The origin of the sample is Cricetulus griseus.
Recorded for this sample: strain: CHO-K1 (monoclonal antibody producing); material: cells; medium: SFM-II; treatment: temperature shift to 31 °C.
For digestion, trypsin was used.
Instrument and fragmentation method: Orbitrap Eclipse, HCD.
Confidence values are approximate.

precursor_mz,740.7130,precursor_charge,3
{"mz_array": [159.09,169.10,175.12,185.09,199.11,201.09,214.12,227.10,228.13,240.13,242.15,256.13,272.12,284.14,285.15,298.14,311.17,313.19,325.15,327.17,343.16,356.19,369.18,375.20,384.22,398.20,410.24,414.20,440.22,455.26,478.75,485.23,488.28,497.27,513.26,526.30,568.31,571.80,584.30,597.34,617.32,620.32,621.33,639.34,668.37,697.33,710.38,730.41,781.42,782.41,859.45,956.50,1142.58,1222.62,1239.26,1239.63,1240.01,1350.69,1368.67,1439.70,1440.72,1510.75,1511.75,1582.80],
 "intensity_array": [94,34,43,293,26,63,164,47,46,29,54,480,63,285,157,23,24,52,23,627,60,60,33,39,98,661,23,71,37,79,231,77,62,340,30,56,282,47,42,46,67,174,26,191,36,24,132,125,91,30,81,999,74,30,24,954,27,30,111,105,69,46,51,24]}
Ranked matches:
* [Acetyl]-AAAAAVAAAAAEPWPELELAER, probability 0.99
PTMs: acetylation on the N-terminus | Molecular formula: C99H154N26O32 | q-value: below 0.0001 | Observed mass: 2219.117 Da
Matched peaks:
175.12	y1
375.20	y3
488.28	y4
617.32	y5
730.41	y6
859.45	y7
956.50	y8
478.75	y8++
1142.58	y9
571.80	y9++
1239.63	y10
620.32	y10++
1368.67	y11
1439.70	y12
1510.75	y13
185.09	b2
256.13	b3
327.17	b4
398.20	b5
497.27	b6
568.31	b7
639.34	b8
710.38	b9
781.42	b10
1222.62	y10-NH3
621.33	b8-H2O
228.13	a3
199.11	int EP-CO
201.09	int AE
214.12	int AAA
227.10	int EP
242.15	int AAV
272.12	int AAE
284.14	int PW
285.15	int AAAA
298.14	int AEP
313.19	int AAAV
343.16	int AAAE
369.18	int AAEP
159.09	imm(W)
1511.75	y13 iso1